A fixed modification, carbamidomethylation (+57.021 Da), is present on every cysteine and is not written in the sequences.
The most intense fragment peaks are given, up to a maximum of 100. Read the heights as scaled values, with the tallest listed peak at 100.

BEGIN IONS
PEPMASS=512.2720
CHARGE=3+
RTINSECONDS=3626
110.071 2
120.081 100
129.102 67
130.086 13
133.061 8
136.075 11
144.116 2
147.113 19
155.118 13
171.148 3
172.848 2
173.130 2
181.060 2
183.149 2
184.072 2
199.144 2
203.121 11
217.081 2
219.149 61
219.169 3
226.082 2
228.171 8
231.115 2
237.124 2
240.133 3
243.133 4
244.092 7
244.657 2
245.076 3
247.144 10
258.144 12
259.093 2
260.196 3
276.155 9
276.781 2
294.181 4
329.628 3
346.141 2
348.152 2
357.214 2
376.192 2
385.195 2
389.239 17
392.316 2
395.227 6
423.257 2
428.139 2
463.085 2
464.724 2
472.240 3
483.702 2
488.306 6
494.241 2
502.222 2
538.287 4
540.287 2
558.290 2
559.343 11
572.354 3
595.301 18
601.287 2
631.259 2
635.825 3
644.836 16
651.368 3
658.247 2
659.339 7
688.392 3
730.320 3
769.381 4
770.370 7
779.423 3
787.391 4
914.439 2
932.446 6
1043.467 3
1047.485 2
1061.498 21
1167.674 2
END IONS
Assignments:
| m/z | ion |
|---|---|
| 120.081 | imm(F) |
| 129.102 | y1-H2O |
| 130.086 | y1-NH3 |
| 147.113 | y1 |
| 171.148 | VV-CO internal |
| 199.144 | VV internal |
| 217.081 | ED-CO internal |
| 219.149 | a2 |
| 228.171 | VK internal |
| 243.133 | LE internal |
| 244.657 | y4++ |
| 245.076 | ED internal |
| 247.144 | b2 |
| 258.144 | y2-H2O |
| 259.093 | EE internal |
| 276.155 | y2 |
| 357.214 | VKE internal |
| 389.239 | y3 |
| 472.240 | VKED internal |
| 488.306 | y4 |
| 559.343 | y5 |
| 595.301 | y10++ |
| 635.825 | y11-H2O++ |
| 644.836 | y11++ |
| 688.392 | y6 |
| 914.439 | y8-H2O |
| 932.446 | y8 |
| 1047.485 | b9 |
| 1061.498 | y9 |
Ranked matches:
#1 FVVKEDEEAVLEK - 0.99
Modified residues: none
Chemical formula: C69H111N15O24
Share of listed intensity explained: 72%
Species: Bacillus subtilis
Precursor neutral mass: 1533.794 Da
Order not shown by the fragments: F1-V2, D6-E7
Further peaks fit a co-eluting peptide: VMDENSAQTYTFK (3+), giving b2 231.115, y2 294.181, b3 346.141, y3 395.227, y4 558.290, y5 659.339

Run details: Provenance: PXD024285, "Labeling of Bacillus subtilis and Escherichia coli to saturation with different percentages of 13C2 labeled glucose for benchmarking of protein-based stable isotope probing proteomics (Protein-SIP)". The study covers Escherichia coli and Bacillus subtilis subsp. subtilis 6051-HGW. Recorded for this sample: strain: ATCC 6051; material: cells; medium: Bacillus minimal medium with glucose; treatment: glucose-2-13C labeling; dose: 0% 13C2 glucose (natural abundance). Proteins were cut into peptides with trypsin. How were the spectra acquired? On Q Exactive Plus, using HCD.